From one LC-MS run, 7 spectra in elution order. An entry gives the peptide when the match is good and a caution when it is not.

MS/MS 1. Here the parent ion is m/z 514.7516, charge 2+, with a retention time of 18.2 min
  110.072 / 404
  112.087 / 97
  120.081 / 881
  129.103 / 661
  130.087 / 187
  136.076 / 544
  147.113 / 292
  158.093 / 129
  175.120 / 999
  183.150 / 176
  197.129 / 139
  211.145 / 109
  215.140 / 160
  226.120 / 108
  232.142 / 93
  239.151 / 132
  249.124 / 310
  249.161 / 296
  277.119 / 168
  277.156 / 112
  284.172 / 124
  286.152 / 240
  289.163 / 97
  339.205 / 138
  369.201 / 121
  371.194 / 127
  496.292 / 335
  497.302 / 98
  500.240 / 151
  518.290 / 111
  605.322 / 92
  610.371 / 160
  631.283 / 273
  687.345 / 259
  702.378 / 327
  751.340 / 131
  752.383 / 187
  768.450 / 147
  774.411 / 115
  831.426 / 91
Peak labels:
mz,ion
147.113,y1 +K
284.172,y2 +H
518.290,y4 +PH
605.322,y5 +S
752.383,y6 +F
277.119,b2 +FE
129.103,y1-H2O
130.087,y1-NH3
249.124,a2
110.072,immonium H
120.081,immonium F
Best candidate: FEFSPHHK
Estimated confidence: near certain, 99%
Mass error: +1.1 ppm
Bond coverage: 5 of 7
Peptide ends: one end was not made by the enzyme

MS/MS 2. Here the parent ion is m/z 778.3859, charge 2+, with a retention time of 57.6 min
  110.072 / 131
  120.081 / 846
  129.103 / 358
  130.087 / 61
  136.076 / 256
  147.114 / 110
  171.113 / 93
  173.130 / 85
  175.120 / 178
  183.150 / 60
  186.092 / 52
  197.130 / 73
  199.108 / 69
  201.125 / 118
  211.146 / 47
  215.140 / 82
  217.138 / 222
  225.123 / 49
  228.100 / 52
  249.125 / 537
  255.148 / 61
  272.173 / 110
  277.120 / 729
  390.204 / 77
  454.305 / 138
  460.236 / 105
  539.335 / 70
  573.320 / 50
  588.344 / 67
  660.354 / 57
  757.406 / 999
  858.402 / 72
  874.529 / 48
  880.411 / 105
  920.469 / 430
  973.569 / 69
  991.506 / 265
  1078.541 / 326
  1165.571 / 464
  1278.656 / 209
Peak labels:
mz,ion
175.120,y1 +R
272.173,y2 +P
460.236,y4 +GM
573.320,y5 +I
660.354,y6 +S
757.406,y7 +P
920.469,y8 +Y
991.506,y9 +A
1078.541,y10 +S
1165.571,y11 +S
1278.656,y12 +L
277.120,b2 +FE
390.204,b3 +L
255.148,y2-NH3
249.125,a2
171.113,int IG
173.130,int LS-CO
201.125,int LS
120.081,immonium F
136.076,immonium Y
Best candidate: FELSSAYPSIGMPR via the M+1 peak
Estimated confidence: near certain, 99%
Bond coverage: 11 of 13

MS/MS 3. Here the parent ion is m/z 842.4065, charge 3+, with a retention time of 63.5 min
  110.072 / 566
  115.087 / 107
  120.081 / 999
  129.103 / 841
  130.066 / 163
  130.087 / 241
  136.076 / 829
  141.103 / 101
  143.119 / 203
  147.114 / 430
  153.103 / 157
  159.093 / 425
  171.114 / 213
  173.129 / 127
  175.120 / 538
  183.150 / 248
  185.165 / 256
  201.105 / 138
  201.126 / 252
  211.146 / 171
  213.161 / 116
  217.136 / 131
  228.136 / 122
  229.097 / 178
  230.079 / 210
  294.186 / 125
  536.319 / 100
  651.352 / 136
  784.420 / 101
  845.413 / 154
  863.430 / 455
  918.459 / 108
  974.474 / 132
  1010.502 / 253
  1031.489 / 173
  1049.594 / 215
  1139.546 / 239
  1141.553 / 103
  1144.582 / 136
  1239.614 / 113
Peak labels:
mz,ion
175.120,y1 +R
536.319,y4 +FTI
651.352,y5 +D
863.430,y7 +PD
1010.502,y8 +F
1139.546,y9 +E
845.413,b7
974.474,b8 +E
1031.489,b9 +G
120.081,immonium F
Best candidate: SRPLFEDEGPSAVEFPDDFTIR via the M+1 peak
Estimated confidence: very likely, 90%
Bond coverage: 9 of 21

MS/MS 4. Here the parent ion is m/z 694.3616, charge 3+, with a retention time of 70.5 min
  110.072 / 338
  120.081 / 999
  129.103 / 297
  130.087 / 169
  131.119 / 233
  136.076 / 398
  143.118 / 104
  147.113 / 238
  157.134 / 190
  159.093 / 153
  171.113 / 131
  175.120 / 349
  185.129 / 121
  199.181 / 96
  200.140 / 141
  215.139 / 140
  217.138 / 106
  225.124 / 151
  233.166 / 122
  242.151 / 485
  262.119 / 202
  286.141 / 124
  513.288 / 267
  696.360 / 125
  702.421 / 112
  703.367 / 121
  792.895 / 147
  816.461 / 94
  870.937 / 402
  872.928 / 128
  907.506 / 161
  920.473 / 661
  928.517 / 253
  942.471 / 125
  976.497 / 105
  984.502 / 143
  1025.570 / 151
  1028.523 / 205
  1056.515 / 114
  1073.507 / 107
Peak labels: -
Best candidate: none found

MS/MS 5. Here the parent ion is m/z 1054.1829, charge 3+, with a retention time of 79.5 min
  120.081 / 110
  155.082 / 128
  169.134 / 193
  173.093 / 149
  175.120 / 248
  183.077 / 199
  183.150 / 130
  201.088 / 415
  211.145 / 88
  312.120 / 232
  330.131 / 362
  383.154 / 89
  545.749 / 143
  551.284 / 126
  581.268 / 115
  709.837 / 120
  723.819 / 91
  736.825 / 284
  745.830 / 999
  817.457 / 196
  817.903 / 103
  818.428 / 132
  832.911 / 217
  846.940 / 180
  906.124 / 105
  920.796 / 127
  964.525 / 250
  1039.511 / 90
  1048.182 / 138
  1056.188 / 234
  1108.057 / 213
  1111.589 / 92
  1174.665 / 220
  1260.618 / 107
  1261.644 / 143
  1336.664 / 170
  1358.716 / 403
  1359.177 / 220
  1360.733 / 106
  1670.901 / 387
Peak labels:
mz,ion
175.120,y1 +R
817.457,y9
964.525,y10 +F
1174.665,y12 +PI
1670.901,y17
201.088,b2 +EA
330.131,b3 +E
183.077,b2-H2O
312.120,b3-H2O
383.154,b4-H2O
173.093,a2
1048.182,prec-H2O+++
183.150,int PI-CO
211.145,int PI
120.081,immonium F
Best candidate: EAEAPVGFTPPQLDPNTPSPIFGGSTGGLLR plus a potassium ion in place of a proton (+37.956 Da), site not determined
Estimated confidence: toss-up, 40%
Could also be: something unlisted (toss-up, 60%)

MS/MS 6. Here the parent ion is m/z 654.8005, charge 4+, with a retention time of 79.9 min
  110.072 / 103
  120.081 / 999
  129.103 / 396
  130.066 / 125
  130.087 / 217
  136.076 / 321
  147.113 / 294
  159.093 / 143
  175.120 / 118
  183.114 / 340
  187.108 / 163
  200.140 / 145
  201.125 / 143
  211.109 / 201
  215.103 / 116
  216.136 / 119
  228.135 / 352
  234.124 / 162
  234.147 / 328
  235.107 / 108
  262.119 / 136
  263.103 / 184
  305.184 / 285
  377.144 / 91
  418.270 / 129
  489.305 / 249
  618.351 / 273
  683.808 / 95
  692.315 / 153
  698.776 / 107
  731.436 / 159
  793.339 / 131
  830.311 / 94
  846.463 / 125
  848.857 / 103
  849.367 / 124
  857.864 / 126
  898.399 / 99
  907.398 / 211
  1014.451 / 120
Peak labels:
mz,ion
147.113,y1 +K
234.147,y2 +S
305.184,y3 +A
418.270,y4 +L
489.305,y5 +A
618.351,y6 +E
731.436,y7 +L
846.463,y8 +D
793.339,y15++
857.864,y16++ +E
907.398,y17++ +V
1014.451,y19++ +DV
228.135,b2 +LN
129.103,y1-H2O
130.087,y1-NH3
216.136,y2-H2O
201.125,y4-NH3++
848.857,y16-H2O++
849.367,y16-NH3++
898.399,y17-H2O++
211.109,b2-NH3
200.140,a2
187.108,int DV-CO
215.103,int DV
234.124,int NF-CO
235.107,int FD-CO
262.119,int NF
263.103,int FD
377.144,int NFD
120.081,immonium F
159.093,immonium W
Best candidate: LNFDVDVVESDWGQGADLEALASK with a calcium ion in place of two protons (+37.947 Da); the site is not settled
Estimated confidence: very likely, 90%

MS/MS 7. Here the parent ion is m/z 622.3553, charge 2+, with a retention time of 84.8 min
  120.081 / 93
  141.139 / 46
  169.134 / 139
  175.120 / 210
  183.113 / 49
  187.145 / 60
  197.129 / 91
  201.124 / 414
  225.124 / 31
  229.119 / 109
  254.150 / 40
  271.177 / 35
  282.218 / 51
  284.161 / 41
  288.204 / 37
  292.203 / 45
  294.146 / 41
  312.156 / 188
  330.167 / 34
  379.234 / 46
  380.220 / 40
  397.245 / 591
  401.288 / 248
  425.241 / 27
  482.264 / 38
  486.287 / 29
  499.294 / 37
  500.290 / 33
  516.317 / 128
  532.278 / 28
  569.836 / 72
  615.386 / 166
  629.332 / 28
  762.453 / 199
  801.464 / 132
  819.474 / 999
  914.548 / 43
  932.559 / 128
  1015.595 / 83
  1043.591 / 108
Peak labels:
mz,ion
175.120,y1 +R
288.204,y2 +L
401.288,y3 +L
516.317,y4 +D
615.386,y5 +V
762.453,y6 +F
819.474,y7 +G
932.559,y8 +L
1015.595,y9 +T[Dehydrated]
229.119,b2 +DI
312.156,b3 +T[Dehydrated]
425.241,b4 +L
482.264,b5 +G
629.332,b6 +F
271.177,y2-NH3
499.294,y4-NH3
801.464,y7-H2O
914.548,y8-H2O
294.146,b3-H2O
201.124,a2
284.161,a3
397.245,a4
169.134,int IT[Dehydrated]-CO
197.129,int IT[Dehydrated]
254.150,int T[Dehydrated]LG
120.081,immonium F
Best candidate: DIT[Dehydrated]LGFVDLLR
Estimated confidence: very likely, 90%
Mass error: -0.9 ppm
Bond coverage: 9 of 10

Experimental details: The enzyme used for digestion was trypsin. Tandem mass spectra were obtained by HCD.